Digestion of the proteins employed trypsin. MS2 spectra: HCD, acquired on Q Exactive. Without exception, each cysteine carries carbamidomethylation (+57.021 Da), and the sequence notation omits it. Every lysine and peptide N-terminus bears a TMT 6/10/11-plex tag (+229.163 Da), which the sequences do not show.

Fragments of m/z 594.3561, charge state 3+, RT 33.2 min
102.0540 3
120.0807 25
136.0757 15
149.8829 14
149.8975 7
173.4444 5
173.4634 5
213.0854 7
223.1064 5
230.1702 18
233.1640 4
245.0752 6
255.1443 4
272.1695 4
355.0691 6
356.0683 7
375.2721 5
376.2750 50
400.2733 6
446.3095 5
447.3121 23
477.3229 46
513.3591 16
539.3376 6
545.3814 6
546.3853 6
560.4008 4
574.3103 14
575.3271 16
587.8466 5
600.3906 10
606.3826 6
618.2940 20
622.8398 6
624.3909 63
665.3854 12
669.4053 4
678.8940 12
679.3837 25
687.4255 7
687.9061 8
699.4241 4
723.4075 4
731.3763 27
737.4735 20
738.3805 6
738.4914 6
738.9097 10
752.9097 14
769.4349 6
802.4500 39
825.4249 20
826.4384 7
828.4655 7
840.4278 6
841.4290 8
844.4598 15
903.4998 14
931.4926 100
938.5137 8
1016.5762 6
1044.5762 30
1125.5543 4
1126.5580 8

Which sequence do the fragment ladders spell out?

Since the precursor at m/z 594.3561 has charge 3+, its neutral mass is 1780.046 Da.

y series, read from the C-terminus, beginning at water plus a proton (19.018):
y1 376.2750: +357.2572 = K(+229.16)
y2 477.3229: +101.0479 = T
y3 624.3909: +147.0680 = F
y4 737.4735: +113.0826 = L/I
Step from the final y ion to the whole peptide (MH+): 1043.58 = an open gap

Series: b; read from: N-terminus; start: a proton (1.007):
b2 400.2733: +399.2660 = a gap that may be A + V, or G + L/I, after taking off the terminal +229.16 (this step gives no order)
b3 513.3591: +113.0858 = L/I
b4 600.3906: +87.0315 = S
b5 687.4255: +87.0349 = S
b6 802.4500: +115.0245 = D
b7 931.4926: +129.0426 = E
b8 1044.5762: +113.0836 = L/I

Sequence with mass gaps: [399.2660 Da]LSSDELLFTK. Each L may be isoleucine.

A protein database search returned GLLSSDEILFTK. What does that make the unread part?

- (+229.16)-GL: calculated 399.268, observed 399.2660
Total: 1780.039 Da calculated, 1780.046 Da from the precursor.

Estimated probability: 99%
Annotated peaks:
* 376.2750 = y1
* 477.3229 = y2
* 624.3909 = y3
* 737.4735 = y4
* 400.2733 = b2
* 513.3591 = b3
* 600.3906 = b4
* 687.4255 = b5
* 802.4500 = b6
* 931.4926 = b7
* 1044.5762 = b8
* 606.3826 = y3-H2O
* 903.4998 = a7
* 1016.5762 = a8
* 245.0752 = internal DE
* 102.0540 = Imm-E
* 120.0807 = Imm-F
* 230.1702 = intact tag